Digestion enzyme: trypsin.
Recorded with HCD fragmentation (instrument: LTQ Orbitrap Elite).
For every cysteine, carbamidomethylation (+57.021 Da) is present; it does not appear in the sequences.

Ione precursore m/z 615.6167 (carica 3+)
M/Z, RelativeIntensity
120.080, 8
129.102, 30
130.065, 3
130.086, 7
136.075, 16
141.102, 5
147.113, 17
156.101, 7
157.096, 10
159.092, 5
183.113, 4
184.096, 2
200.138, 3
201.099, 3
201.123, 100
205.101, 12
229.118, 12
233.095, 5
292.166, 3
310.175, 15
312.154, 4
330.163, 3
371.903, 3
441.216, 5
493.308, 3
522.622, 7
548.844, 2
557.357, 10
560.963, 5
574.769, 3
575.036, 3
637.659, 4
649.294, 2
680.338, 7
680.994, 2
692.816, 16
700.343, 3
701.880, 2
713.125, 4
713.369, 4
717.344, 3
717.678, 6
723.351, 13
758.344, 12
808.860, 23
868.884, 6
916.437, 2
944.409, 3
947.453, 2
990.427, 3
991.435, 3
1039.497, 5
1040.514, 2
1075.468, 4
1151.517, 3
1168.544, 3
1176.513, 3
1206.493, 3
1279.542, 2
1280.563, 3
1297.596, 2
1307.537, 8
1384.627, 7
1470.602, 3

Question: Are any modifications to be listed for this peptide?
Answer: No reportable modification.

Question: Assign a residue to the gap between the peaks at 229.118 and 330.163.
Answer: The difference is 101.045, which corresponds to threonine (T), residue mass 101.048.

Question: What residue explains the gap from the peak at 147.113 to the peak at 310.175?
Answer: The gap comes to 163.062. The residue that fits is tyrosine (Y), residue mass 163.063.

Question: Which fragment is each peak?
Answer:
147.11 y1 +K
310.18 y2 +Y
441.22 y3 +M
1168.54 y8
1297.60 y9 +E
1384.63 y10 +S
692.82 y10 2+
758.34 y11 2+ +M
808.86 y12 2+ +T
229.12 b2 +DI
330.16 b3 +T
129.10 y1-H2O
130.09 y1-NH3
292.17 y2-H2O
1151.52 y8-NH3
1280.56 y9-NH3
312.15 b3-H2O
201.12 a2
205.10 int. TM-CO
233.10 int. TM
136.08 immonium Y
159.09 immonium W

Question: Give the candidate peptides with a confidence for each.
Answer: DITMSEEQRQWMYK, 0.99

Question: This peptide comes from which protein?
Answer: SH3 domain-binding glutamic acid-rich-like protein 2 (SH3BGRL2, Q9UJC5), residues 38 to 51.